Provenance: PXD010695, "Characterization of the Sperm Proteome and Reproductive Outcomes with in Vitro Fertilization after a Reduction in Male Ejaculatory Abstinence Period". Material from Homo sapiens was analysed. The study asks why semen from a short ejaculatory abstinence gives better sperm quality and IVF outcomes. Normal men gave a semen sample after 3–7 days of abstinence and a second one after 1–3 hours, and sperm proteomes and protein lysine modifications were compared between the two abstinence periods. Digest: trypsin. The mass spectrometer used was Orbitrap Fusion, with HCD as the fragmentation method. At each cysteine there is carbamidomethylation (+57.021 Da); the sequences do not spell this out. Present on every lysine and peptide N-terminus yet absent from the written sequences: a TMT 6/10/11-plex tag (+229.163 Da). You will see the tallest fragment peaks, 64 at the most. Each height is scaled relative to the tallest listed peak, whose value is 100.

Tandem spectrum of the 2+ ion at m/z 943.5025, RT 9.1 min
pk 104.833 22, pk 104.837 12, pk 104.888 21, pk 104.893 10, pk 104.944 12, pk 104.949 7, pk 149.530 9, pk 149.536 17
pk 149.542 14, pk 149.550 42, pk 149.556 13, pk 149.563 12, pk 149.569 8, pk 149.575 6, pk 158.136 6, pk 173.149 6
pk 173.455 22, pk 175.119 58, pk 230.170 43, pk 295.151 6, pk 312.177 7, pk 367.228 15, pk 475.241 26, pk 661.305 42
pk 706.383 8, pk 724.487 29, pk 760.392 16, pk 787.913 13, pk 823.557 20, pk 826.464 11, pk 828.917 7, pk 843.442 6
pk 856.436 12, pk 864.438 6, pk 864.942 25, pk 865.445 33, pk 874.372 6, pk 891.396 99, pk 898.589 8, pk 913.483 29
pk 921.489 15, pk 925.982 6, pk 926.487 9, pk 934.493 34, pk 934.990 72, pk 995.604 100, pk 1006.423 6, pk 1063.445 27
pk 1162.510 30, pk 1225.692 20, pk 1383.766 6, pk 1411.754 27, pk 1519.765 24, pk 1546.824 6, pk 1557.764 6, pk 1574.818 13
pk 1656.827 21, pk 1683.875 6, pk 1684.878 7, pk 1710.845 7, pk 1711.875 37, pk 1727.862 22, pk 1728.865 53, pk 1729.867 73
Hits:
* HKVGDTEGEYHR, confident, 99%
Formula: C76[13C]8H130N22[15N]2O25
Theoretical neutral mass: 1884.9848 Da
Mass error: +3.0 ppm
Intensity explained: 59%
Bonds covered: 9 of 11
Protein: A-kinase anchor protein 4 (AKAP4, Q5JQC9)
Residues: 138-149
Measured neutral mass: 1884.990 Da
Order taken from the database: T6-E7, G8-E9
Assignments: {"b5": 995.604, "y7": 891.396, "precursor-NH3++": 934.990, "y1": 175.119, "intact tag": 230.170, "y5": 661.305, "b11": 1711.875, "precursor-H2O++": 934.493, "y10": 1162.510, "b2": 724.487, "y9": 1063.445, "b9": 1411.754, "y3": 475.241, "y11": 1519.765, "b3": 823.557, "b7": 1225.692, "y11++": 760.392, "b1": 367.228, "b10++": 787.913, "b10": 1574.818, "b11++": 856.436, "b9++": 706.383, "y2": 312.177, "a11 isotope": 1684.878, "y2-NH3": 295.151, "y8": 1006.423, "a9": 1383.766, "a11": 1683.875, "a10": 1546.824, "y7-NH3": 874.372}